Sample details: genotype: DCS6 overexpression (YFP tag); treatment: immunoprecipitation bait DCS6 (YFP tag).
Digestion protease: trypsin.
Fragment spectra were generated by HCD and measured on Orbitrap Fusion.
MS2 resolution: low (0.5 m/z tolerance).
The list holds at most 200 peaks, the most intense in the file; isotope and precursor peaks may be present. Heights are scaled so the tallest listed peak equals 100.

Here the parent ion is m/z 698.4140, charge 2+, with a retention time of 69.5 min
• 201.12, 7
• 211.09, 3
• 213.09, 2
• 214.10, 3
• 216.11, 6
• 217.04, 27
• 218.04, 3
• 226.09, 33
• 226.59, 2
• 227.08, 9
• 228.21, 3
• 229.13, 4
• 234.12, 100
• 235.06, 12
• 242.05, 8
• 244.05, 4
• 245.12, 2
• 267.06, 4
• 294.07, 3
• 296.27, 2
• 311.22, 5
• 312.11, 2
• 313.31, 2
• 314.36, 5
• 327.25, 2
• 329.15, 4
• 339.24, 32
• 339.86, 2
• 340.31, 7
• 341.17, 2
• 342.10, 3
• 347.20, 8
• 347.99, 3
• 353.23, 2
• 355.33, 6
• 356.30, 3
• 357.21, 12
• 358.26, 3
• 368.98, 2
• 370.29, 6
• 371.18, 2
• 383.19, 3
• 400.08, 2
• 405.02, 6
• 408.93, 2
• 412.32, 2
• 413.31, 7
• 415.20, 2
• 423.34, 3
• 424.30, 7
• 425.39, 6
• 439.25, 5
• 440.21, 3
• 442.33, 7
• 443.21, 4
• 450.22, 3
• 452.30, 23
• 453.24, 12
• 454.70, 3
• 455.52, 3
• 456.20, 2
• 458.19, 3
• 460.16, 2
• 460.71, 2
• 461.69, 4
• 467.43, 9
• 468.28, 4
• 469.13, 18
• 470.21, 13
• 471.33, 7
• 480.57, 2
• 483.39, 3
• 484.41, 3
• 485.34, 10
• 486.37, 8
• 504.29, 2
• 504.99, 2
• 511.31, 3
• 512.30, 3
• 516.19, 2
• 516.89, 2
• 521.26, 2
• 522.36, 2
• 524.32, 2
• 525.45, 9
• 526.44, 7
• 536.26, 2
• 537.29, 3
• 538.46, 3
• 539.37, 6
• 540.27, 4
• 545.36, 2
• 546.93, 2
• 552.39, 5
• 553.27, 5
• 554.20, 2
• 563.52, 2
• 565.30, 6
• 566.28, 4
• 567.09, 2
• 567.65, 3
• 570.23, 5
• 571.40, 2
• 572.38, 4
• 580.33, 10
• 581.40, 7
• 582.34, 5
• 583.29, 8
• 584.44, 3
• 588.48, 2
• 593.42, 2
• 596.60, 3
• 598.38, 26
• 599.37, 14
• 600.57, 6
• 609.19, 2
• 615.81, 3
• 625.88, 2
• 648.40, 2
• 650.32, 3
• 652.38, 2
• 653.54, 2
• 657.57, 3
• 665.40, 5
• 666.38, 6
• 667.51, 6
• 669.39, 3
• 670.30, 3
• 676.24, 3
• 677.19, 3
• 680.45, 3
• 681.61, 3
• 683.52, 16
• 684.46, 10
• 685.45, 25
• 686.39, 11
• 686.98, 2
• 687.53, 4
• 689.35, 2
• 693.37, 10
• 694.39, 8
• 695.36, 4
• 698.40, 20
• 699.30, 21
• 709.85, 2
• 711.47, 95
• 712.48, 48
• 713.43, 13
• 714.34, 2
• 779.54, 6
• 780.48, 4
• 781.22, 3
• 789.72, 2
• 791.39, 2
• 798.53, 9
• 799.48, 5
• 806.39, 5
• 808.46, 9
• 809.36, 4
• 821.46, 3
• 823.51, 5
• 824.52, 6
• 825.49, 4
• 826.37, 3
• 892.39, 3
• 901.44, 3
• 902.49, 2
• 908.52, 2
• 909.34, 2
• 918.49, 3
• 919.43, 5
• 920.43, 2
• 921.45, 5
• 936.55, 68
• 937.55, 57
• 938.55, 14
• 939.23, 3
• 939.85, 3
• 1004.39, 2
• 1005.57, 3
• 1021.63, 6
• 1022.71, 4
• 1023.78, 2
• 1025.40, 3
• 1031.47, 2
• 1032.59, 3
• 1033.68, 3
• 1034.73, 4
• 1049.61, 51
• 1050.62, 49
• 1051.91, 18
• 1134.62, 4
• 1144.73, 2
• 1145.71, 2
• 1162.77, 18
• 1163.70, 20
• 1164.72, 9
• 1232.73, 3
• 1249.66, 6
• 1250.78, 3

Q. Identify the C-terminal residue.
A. The residue is glutamine (Q).

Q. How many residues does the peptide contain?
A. Residues: 12.

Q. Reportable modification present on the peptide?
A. No.

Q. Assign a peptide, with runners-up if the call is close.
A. KLQDILPQIISQ
ID confidence: 99%

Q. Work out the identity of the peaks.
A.
mz,ion
217.04,y2-NH3
234.12,y2
347.20,y3
353.23,b3-NH3
370.29,b3
442.33,y4-H2O
467.43,b4-H2O
485.34,b4
525.45,b9++
580.33,b5-H2O
598.38,b5
599.37,b5 isotope
685.45,y6
686.39,y6 isotope
693.37,b6-H2O
711.47,b6
712.48,b6 isotope
798.53,y7
799.48,y7 isotope
808.46,b7
809.36,b7 isotope
936.55,b8
1032.59,b9-NH3
1033.68,b9-NH3 isotope
1049.61,b9
1144.73,b10-H2O
1162.77,b10
1232.73,b11-NH3

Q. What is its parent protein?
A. Nascent polypeptide-associated complex subunit beta (At1g73230, Q9CAT7), residues 92 to 103 (shared; other genes: 4).

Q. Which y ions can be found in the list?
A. y2, y3, y6 and y7.